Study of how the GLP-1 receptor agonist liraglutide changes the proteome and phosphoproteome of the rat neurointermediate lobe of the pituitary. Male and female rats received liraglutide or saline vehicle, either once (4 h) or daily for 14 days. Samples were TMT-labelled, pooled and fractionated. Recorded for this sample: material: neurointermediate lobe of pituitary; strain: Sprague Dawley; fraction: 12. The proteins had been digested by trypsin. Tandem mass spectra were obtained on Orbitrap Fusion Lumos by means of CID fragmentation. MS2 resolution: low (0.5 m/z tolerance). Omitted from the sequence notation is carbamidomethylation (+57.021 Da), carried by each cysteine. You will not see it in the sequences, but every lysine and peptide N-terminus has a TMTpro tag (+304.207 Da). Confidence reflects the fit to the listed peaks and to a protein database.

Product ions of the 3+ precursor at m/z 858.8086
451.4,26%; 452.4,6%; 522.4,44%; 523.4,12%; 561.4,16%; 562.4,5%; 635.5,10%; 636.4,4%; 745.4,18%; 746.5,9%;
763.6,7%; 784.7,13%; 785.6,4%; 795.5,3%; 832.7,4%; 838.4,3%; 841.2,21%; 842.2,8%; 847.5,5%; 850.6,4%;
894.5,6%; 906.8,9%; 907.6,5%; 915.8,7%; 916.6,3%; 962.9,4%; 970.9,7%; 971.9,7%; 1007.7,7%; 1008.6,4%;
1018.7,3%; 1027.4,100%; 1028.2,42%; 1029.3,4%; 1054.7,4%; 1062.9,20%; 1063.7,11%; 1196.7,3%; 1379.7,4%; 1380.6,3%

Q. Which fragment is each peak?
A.
  451.4 y(1) +K
  522.4 y(2) +A
  635.5 y(3) +L
  763.6 y(4) +Q
  894.5 y(5) +M
  915.8 y(14)^2
  561.4 b(4)
  745.4 b(6) +PS
  1054.7 b(9) +PPD
  784.7 b(14)^2
  841.2 b(15)^2 +L
  1027.4 b(18)^2 +MQL
  906.8 b(16)^2 or y(14)-H2O^2
  1062.9 b(19)^2 or y(18)-H2O^2
  452.4 y(1) M+1
  523.4 y(2) M+1
  636.4 y(3) M+1

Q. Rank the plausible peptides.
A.
* GAGAPSPPDSPTDILMQLAK (secure)

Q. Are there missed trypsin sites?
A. No.